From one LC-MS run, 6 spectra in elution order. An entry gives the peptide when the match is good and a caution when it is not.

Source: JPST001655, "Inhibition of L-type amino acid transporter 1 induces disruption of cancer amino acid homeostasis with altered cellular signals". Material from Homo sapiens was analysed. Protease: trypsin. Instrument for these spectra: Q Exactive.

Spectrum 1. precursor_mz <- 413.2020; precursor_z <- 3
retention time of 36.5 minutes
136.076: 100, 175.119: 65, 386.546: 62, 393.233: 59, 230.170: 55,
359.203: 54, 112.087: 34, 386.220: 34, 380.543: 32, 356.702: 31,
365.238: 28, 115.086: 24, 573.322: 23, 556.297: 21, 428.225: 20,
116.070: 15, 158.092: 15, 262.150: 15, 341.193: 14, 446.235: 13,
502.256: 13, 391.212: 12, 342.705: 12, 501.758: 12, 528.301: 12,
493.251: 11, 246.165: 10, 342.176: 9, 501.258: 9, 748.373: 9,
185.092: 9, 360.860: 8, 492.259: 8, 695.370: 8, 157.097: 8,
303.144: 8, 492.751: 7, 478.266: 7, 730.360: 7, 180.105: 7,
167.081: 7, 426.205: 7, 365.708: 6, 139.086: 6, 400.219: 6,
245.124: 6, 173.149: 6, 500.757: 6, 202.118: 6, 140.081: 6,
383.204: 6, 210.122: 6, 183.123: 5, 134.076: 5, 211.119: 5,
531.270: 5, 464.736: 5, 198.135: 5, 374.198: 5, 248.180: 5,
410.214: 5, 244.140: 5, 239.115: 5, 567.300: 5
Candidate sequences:
1) (tmt)-YYRS(ph)PSR | 0.99
Mods: a TMT 6/10/11-plex tag on the N-terminus and phosphorylation on S4
Calculated mass: 1236.5855 Da
Residues whose order the peaks leave open: none
Peak identities:
136.076: 100 imm Y, 175.119: 65 y1, 386.546: 62 none, 393.233: 59 b1, 230.170: 55 intact tag,
359.203: 54 y3, 112.087: 34 imm R-NH3, 386.220: 34 none, 380.543: 32 precursor-H3PO4+++, 356.702: 31 b3++,
365.238: 28 a1, 115.086: 24 none, 573.322: 23 none, 556.297: 21 b2, 428.225: 20 y4-H3PO4,
116.070: 15 none, 158.092: 15 y1-NH3, 262.150: 15 y2, 341.193: 14 y3-H2O, 446.235: 13 none,
502.256: 13 none, 391.212: 12 b4-H3PO4++, 342.705: 12 none, 501.758: 12 none, 528.301: 12 a2,
493.251: 11 none, 246.165: 10 none, 342.176: 9 y3-NH3, 501.258: 9 none, 748.373: 9 none,
185.092: 9 internal-PS, 360.860: 8 none, 492.259: 8 none, 695.370: 8 b3-NH3, 157.097: 8 internal-PS-CO,
303.144: 8 none, 492.751: 7 none, 478.266: 7 none, 730.360: 7 none, 180.105: 7 y3++,
167.081: 7 internal-PS-H2O, 426.205: 7 none, 365.708: 6 none, 139.086: 6 none, 400.219: 6 none,
245.124: 6 y2-NH3, 173.149: 6 none, 500.757: 6 none, 202.118: 6 none, 140.081: 6 none,
383.204: 6 none, 210.122: 6 none, 183.123: 5 none, 134.076: 5 none, 211.119: 5 none,
531.270: 5 none, 464.736: 5 none, 198.135: 5 none, 374.198: 5 y6-H3PO4++, 248.180: 5 none,
410.214: 5 none, 244.140: 5 y2-H2O, 239.115: 5 none, 567.300: 5 none

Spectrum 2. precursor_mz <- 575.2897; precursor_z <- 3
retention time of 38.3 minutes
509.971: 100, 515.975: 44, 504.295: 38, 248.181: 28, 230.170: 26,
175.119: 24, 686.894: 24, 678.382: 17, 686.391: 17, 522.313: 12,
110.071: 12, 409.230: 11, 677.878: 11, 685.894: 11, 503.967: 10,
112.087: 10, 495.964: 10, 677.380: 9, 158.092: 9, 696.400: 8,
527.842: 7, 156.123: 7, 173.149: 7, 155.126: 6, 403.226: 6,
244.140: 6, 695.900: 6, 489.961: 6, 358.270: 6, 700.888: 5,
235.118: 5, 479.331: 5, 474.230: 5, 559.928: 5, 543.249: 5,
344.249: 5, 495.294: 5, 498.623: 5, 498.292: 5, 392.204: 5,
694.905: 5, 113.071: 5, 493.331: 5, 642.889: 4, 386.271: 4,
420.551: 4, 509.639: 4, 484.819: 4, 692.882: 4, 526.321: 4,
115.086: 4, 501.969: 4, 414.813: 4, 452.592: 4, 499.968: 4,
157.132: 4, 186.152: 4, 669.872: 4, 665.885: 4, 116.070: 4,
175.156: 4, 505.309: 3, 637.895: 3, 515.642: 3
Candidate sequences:
1) (tmt)-RK(tmt)LES(ph)TES(ph)R | 0.90
Mods: a TMT 6/10/11-plex tag on the N-terminus, a TMT 6/10/11-plex tag on K2, phosphorylation on S5 and phosphorylation on S8
Calculated mass: 1722.8473 Da
Residues whose order the peaks leave open: K2-E4, S5-S8
Peak identities:
509.971: 100 none, 515.975: 44 none, 504.295: 38 none, 248.181: 28 none, 230.170: 26 intact tag,
175.119: 24 y1, 686.894: 24 none, 678.382: 17 none, 686.391: 17 none, 522.313: 12 none,
110.071: 12 none, 409.230: 11 none, 677.878: 11 none, 685.894: 11 none, 503.967: 10 none,
112.087: 10 imm R-NH3, 495.964: 10 none, 677.380: 9 none, 158.092: 9 y1-NH3, 696.400: 8 none,
527.842: 7 b5-H3PO4++, 156.123: 7 none, 173.149: 7 none, 155.126: 6 none, 403.226: 6 none,
244.140: 6 y2-H3PO4, 695.900: 6 none, 489.961: 6 none, 358.270: 6 a1, 700.888: 5 none,
235.118: 5 none, 479.331: 5 none, 474.230: 5 y4-H3PO4, 559.928: 5 none, 543.249: 5 none,
344.249: 5 none, 495.294: 5 none, 498.623: 5 none, 498.292: 5 none, 392.204: 5 none,
694.905: 5 none, 113.071: 5 none, 493.331: 5 b4++, 642.889: 4 b7-H3PO4++, 386.271: 4 b1,
420.551: 4 none, 509.639: 4 none, 484.819: 4 b4-NH3++, 692.882: 4 none, 526.321: 4 none,
115.086: 4 none, 501.969: 4 none, 414.813: 4 none, 452.592: 4 none, 499.968: 4 none,
157.132: 4 none, 186.152: 4 none, 669.872: 4 none, 665.885: 4 none, 116.070: 4 none,
175.156: 4 none, 505.309: 3 none, 637.895: 3 none, 515.642: 3 none

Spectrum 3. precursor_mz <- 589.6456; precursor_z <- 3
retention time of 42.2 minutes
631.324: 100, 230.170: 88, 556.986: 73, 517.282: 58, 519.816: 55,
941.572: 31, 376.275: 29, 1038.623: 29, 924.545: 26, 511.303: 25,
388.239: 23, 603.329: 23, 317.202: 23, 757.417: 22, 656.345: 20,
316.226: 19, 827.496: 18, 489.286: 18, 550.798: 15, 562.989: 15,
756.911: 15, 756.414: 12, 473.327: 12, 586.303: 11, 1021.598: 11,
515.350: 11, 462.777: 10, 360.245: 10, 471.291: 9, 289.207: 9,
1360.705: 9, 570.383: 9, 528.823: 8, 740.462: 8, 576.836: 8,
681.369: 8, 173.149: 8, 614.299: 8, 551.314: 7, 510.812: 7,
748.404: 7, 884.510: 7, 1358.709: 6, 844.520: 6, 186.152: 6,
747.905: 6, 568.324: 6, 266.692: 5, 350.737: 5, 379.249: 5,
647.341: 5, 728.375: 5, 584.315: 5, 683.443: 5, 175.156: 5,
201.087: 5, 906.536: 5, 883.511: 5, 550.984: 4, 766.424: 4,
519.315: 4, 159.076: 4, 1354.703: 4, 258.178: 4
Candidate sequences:
1) (tmt)-SAENPPSGS(ph)VRK(tmt) | 0.98
Mods: a TMT 6/10/11-plex tag on the N-terminus, phosphorylation on S9 and a TMT 6/10/11-plex tag on K12
Calculated mass: 1765.9130 Da
Residues whose order the peaks leave open: P6-S9
Peak identities:
631.324: 100 b4, 230.170: 88 intact tag, 556.986: 73 precursor-H3PO4+++, 517.282: 58 b3, 519.816: 55 y8-H3PO4++,
941.572: 31 y7-H3PO4, 376.275: 29 y1, 1038.623: 29 y8-H3PO4, 924.545: 26 none, 511.303: 25 none,
388.239: 23 b2, 603.329: 23 a4, 317.202: 23 b1, 757.417: 22 none, 656.345: 20 none,
316.226: 19 y3++, 827.496: 18 none, 489.286: 18 a3, 550.798: 15 none, 562.989: 15 none,
756.911: 15 none, 756.414: 12 none, 473.327: 12 none, 586.303: 11 none, 1021.598: 11 none,
515.350: 11 y2-NH3, 462.777: 10 none, 360.245: 10 a2, 471.291: 9 y7-H3PO4++, 289.207: 9 a1,
1360.705: 9 none, 570.383: 9 none, 528.823: 8 none, 740.462: 8 none, 576.836: 8 y9-H3PO4++,
681.369: 8 none, 173.149: 8 none, 614.299: 8 b4-NH3, 551.314: 7 none, 510.812: 7 none,
748.404: 7 none, 884.510: 7 none, 1358.709: 6 none, 844.520: 6 y6-H3PO4, 186.152: 6 none,
747.905: 6 none, 568.324: 6 none, 266.692: 5 y2++, 350.737: 5 y4-H3PO4++, 379.249: 5 y5-H3PO4++,
647.341: 5 b11-H3PO4++, 728.375: 5 b5, 584.315: 5 none, 683.443: 5 none, 175.156: 5 none,
201.087: 5 internal-AE, 906.536: 5 none, 883.511: 5 none, 550.984: 4 none, 766.424: 4 none,
519.315: 4 none, 159.076: 4 none, 1354.703: 4 none, 258.178: 4 y2-NH3++

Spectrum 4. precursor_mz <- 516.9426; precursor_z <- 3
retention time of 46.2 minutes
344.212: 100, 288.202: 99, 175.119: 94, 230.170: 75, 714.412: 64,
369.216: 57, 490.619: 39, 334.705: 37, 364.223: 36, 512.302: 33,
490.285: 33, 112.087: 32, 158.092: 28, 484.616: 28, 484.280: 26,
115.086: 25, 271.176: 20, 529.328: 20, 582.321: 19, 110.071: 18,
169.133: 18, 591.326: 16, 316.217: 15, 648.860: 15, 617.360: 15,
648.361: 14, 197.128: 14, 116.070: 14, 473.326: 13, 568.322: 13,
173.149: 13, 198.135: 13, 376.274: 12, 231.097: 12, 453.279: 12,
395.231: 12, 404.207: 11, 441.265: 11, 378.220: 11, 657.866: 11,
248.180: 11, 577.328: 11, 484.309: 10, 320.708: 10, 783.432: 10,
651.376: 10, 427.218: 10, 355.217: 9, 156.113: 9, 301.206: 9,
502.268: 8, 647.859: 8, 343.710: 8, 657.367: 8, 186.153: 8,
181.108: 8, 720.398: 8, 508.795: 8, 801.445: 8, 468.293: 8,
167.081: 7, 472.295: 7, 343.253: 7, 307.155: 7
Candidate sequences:
1) (tmt)-NPARS(ph)PVTEIR | 0.99
Mods: a TMT 6/10/11-plex tag on the N-terminus and phosphorylation on S5
Calculated mass: 1547.8024 Da
Residues whose order the peaks leave open: V7-E9
Peak identities:
344.212: 100 b1, 288.202: 99 y2, 175.119: 94 y1, 230.170: 75 intact tag, 714.412: 64 y6,
369.216: 57 b5-H3PO4++, 490.619: 39 none, 334.705: 37 b4++, 364.223: 36 none, 512.302: 33 b3,
490.285: 33 none, 112.087: 32 imm R-NH3, 158.092: 28 y1-NH3, 484.616: 28 precursor-H3PO4+++ iso1, 484.280: 26 precursor-H3PO4+++,
115.086: 25 none, 271.176: 20 y2-NH3, 529.328: 20 none, 582.321: 19 b9-H3PO4++, 110.071: 18 none,
169.133: 18 internal-PV-CO, 591.326: 16 none, 316.217: 15 a1, 648.860: 15 none, 617.360: 15 y5,
648.361: 14 none, 197.128: 14 internal-PV, 116.070: 14 none, 473.326: 13 none, 568.322: 13 none,
173.149: 13 none, 198.135: 13 none, 376.274: 12 none, 231.097: 12 internal-TE, 453.279: 12 none,
395.231: 12 none, 404.207: 11 none, 441.265: 11 b2, 378.220: 11 none, 657.866: 11 none,
248.180: 11 none, 577.328: 11 none, 484.309: 10 a3, 320.708: 10 none, 783.432: 10 y7-H3PO4,
651.376: 10 b4-NH3, 427.218: 10 internal-PVTE, 355.217: 9 none, 156.113: 9 none, 301.206: 9 none,
502.268: 8 none, 647.859: 8 none, 343.710: 8 none, 657.367: 8 none, 186.153: 8 none,
181.108: 8 none, 720.398: 8 none, 508.795: 8 none, 801.445: 8 none, 468.293: 8 none,
167.081: 7 none, 472.295: 7 none, 343.253: 7 none, 307.155: 7 none

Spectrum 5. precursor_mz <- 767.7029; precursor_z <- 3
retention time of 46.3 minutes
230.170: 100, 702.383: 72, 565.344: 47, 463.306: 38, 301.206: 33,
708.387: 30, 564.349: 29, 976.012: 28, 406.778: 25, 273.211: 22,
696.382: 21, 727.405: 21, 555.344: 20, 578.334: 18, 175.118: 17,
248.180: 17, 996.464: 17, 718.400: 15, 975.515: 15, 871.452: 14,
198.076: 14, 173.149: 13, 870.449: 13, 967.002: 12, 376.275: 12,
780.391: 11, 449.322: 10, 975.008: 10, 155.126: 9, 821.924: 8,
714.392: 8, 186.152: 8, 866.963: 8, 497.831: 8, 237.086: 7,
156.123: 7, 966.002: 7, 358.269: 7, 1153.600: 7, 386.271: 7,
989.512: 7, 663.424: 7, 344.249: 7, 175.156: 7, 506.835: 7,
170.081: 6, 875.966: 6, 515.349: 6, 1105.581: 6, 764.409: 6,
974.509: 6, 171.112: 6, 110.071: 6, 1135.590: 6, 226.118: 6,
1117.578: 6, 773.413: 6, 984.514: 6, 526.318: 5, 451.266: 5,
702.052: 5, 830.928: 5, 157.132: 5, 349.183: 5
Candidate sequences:
1) (tmt)-RK(tmt)S(ph)LSDS(ph)ESDDSK(tmt) | 0.80
2) (tmt)-RK(tmt)SLS(ph)DS(ph)ESDDSK(tmt) | 0.10
3) (tmt)-RK(tmt)S(ph)LSDSES(ph)DDSK(tmt) | 0.05
Peak identities for the first candidate:
230.170: 100 intact tag, 702.383: 72 none, 565.344: 47 none, 463.306: 38 y2, 301.206: 33 none,
708.387: 30 none, 564.349: 29 b6-H3PO4++, 976.012: 28 none, 406.778: 25 b3-H3PO4++, 273.211: 22 none,
696.382: 21 none, 727.405: 21 none, 555.344: 20 none, 578.334: 18 y3, 175.118: 17 none,
248.180: 17 none, 996.464: 17 none, 718.400: 15 none, 975.515: 15 none, 871.452: 14 none,
198.076: 14 none, 173.149: 13 none, 870.449: 13 none, 967.002: 12 none, 376.275: 12 y1,
780.391: 11 y5, 449.322: 10 none, 975.008: 10 none, 155.126: 9 none, 821.924: 8 none,
714.392: 8 none, 186.152: 8 none, 866.963: 8 none, 497.831: 8 none, 237.086: 7 none,
156.123: 7 none, 966.002: 7 none, 358.269: 7 none, 1153.600: 7 none, 386.271: 7 b1,
989.512: 7 none, 663.424: 7 none, 344.249: 7 none, 175.156: 7 none, 506.835: 7 b5-H3PO4++,
170.081: 6 none, 875.966: 6 none, 515.349: 6 none, 1105.581: 6 none, 764.409: 6 none,
974.509: 6 none, 171.112: 6 none, 110.071: 6 none, 1135.590: 6 none, 226.118: 6 none,
1117.578: 6 none, 773.413: 6 none, 984.514: 6 none, 526.318: 5 none, 451.266: 5 none,
702.052: 5 none, 830.928: 5 none, 157.132: 5 none, 349.183: 5 none

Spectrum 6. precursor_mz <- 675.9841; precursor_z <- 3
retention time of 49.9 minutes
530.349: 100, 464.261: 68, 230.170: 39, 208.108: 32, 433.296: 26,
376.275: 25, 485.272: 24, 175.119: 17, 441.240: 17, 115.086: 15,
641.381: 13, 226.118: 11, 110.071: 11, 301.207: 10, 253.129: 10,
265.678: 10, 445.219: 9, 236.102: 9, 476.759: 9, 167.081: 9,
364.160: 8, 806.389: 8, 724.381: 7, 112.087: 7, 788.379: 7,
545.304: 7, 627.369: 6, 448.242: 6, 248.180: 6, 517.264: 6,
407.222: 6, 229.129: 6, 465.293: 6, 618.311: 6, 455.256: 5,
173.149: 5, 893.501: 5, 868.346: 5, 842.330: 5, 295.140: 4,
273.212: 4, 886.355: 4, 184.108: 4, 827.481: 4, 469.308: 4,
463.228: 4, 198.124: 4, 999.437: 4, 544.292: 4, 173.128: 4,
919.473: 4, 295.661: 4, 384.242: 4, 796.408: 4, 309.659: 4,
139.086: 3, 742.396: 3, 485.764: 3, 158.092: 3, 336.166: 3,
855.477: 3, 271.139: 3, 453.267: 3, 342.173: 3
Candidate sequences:
1) (tmt)-AM(ox)S(ph)TTSISS(ph)PQPGK(tmt) | 0.55
2) (tmt)-AM(ox)S(ph)TTSIS(ph)SPQPGK(tmt) | 0.20
3) (tmt)-AM(ox)ST(ph)TSISS(ph)PQPGK(tmt) | 0.15
4) (tmt)-AM(ox)ST(ph)TSIS(ph)SPQPGK(tmt) | 0.05
Peak identities for the first candidate:
530.349: 100 y3, 464.261: 68 none, 230.170: 39 intact tag, 208.108: 32 none, 433.296: 26 y2,
376.275: 25 y1, 485.272: 24 none, 175.119: 17 none, 441.240: 17 none, 115.086: 15 none,
641.381: 13 y4-NH3, 226.118: 11 none, 110.071: 11 none, 301.207: 10 b1, 253.129: 10 none,
265.678: 10 y3++, 445.219: 9 none, 236.102: 9 none, 476.759: 9 none, 167.081: 9 none,
364.160: 8 none, 806.389: 8 b6-H3PO4, 724.381: 7 none, 112.087: 7 none, 788.379: 7 none,
545.304: 7 none, 627.369: 6 none, 448.242: 6 b2, 248.180: 6 none, 517.264: 6 b3-H3PO4,
407.222: 6 none, 229.129: 6 none, 465.293: 6 none, 618.311: 6 b4-H3PO4, 455.256: 5 none,
173.149: 5 none, 893.501: 5 none, 868.346: 5 none, 842.330: 5 none, 295.140: 4 none,
273.212: 4 a1, 886.355: 4 b6-H2O, 184.108: 4 none, 827.481: 4 none, 469.308: 4 none,
463.228: 4 none, 198.124: 4 none, 999.437: 4 b7-H2O, 544.292: 4 none, 173.128: 4 none,
919.473: 4 b7-H3PO4, 295.661: 4 none, 384.242: 4 b2-CH4SO, 796.408: 4 none, 309.659: 4 none,
139.086: 3 none, 742.396: 3 none, 485.764: 3 none, 158.092: 3 none, 336.166: 3 none,
855.477: 3 none, 271.139: 3 none, 453.267: 3 none, 342.173: 3 none